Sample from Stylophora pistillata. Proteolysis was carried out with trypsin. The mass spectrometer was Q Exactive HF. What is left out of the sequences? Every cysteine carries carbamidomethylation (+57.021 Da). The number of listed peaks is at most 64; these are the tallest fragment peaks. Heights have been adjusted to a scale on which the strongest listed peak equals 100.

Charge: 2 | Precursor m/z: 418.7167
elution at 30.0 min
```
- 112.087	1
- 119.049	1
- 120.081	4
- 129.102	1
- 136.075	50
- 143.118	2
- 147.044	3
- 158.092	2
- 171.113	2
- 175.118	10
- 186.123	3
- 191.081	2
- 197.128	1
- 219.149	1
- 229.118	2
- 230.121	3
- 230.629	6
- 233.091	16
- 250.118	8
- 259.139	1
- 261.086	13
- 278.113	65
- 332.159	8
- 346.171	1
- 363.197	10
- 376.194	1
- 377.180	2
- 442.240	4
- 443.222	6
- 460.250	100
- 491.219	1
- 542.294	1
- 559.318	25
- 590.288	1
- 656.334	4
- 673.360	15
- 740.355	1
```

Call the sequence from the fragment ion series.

Neutral precursor mass: 835.419 Da, from m/z 418.7167 at charge 2+.

y series, read from the C-terminus, beginning at water plus a proton (19.018):
y1 175.118: +156.100 = R
y3 363.197: +188.079 = a gap consistent with G + M, or S + T
y4 460.250: +97.053 = P
y5 559.318: +99.068 = V
y6 673.360: +114.042 = N
What is left from the last y ion to MH+: 163.07 = Y

b fragments, read from the N-terminus, starting with one proton (1.007):
b2 278.113: +277.106 = a gap consistent with N + Y
b3 377.180: +99.067 = V

From these steps alone: YNVP[188.079 Da]R.

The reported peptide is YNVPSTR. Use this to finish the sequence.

The gap of 188.079 is ST, calculated 188.080.
The peptide's calculated mass is 835.419 Da.

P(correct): 95%
Peak annotations:
y1: 175.118
y3: 363.197
y4: 460.250
y4^2+: 230.629
y5: 559.318
y6: 673.360
b2: 278.113
b3: 377.180
y1-NH3: 158.092
y2-NH3: 259.139
y3-NH3: 346.171
y4-H2O: 442.240
y4-NH3: 443.222
y5-NH3: 542.294
y6-NH3: 656.334
b2-NH3: 261.086
a2: 250.118
int. VP: 197.128
imm(R-NH3): 112.087
imm(Y): 136.075